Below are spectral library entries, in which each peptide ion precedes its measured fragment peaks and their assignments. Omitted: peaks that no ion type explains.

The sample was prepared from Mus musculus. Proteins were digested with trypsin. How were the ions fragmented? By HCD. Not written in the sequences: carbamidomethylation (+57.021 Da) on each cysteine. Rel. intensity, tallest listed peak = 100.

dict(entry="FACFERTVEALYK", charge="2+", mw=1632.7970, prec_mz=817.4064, mz=[120.08,129.10,130.09,133.04,136.08,147.11,191.12,219.11,292.17,293.15,310.18,379.14,423.26,456.70,494.30,570.76,606.28,811.35,912.40,1011.47,1112.52,1140.52,1183.56,1211.55,1296.64,1324.64,1459.71,1487.70], h=[52,62,52,20,100,79,22,14,10,4,84,18,8,11,16,14,7,8,9,8,15,71,20,81,80,53,29,15], ann=["immonium F","y_1-H2O","y_1-NH3","immonium C(cam)","immonium Y","y_1","a_2","b_2","y_2-H2O","y_2-NH3","y_2","b_3","y_3","b_7 2+","y_4","b_9 2+","b_10 2+","b_6","b_7","b_8","a_9","b_9","a_10","b_10","a_11","b_11","a_12","b_12"])
Conf.: confident

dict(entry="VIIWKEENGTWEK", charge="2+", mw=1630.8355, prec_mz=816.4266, mz=[129.10,130.09,147.11,159.09,185.17,213.16,258.14,272.18,276.15,300.17,315.18,316.13,326.24,462.23,563.28,620.31,734.35,863.39,992.43,1120.53,1306.60], h=[47,21,24,60,96,100,21,9,6,8,7,5,20,10,6,10,17,20,39,32,23], ann=["y_1-H2O","y_1-NH3","y_1","immonium W","a_2","b_2","y_2-H2O","IW-CO internal","y_2","IW internal","WK internal","WE internal","b_3","y_3","y_4","y_5","y_6","y_7","y_8","y_9","y_10"])
Conf.: confident

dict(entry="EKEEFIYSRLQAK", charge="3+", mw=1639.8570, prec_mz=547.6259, mz=[101.07,102.06,120.08,129.10,130.09,136.08,147.11,218.15,231.10,240.13,241.08,249.12,258.14,259.09,277.12,369.18,388.15,406.16,433.25,489.79,563.33,692.36,702.43,848.46,865.49,978.57,1125.64], h=[6,11,44,100,20,28,23,9,8,27,5,6,5,15,6,5,5,7,8,6,6,6,13,6,31,10,4], ann=["immonium Q","a_1","immonium F","y_1-H2O","y_1-NH3","immonium Y","y_1","y_2","EE-CO internal","b_2-H2O","EE-H2O internal","EF-CO internal","b_2","EE internal","EF internal","b_3-H2O","EEF-H2O internal","EEF internal","y_7 2+","y_8 2+","y_9 2+","y_11 2+","y_6","y_7-NH3","y_7","y_8","y_9"])
Conf.: confident